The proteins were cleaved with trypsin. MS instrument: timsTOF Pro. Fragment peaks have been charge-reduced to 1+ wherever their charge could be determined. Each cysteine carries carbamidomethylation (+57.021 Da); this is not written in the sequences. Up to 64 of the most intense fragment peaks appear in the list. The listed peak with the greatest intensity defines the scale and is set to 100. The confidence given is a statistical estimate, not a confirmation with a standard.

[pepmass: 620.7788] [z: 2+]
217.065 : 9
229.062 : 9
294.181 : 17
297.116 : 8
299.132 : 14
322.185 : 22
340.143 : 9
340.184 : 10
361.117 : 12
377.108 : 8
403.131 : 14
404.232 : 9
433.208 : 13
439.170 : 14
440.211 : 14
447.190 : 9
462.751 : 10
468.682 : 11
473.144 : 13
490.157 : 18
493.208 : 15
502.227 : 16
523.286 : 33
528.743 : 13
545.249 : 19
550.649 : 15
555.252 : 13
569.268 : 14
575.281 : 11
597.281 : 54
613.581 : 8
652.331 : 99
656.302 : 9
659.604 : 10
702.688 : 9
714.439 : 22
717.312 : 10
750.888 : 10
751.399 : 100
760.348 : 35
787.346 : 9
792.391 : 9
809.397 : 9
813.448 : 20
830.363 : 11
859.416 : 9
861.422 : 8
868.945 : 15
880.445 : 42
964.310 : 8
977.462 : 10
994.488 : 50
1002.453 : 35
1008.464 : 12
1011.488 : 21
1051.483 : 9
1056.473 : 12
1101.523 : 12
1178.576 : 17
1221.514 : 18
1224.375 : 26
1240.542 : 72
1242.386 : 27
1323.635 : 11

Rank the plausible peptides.
- DMNEVETQFK 99%

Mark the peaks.
294.18 y2 | 523.29 y4 | 652.33 y5 | 751.40 y6 | 880.45 y7 | 994.49 y8 | 361.12 b3 | 490.16 b4 | 404.23 y3-H2O | 977.46 y8-NH3 | 229.06 b2-H2O | 1240.54 prec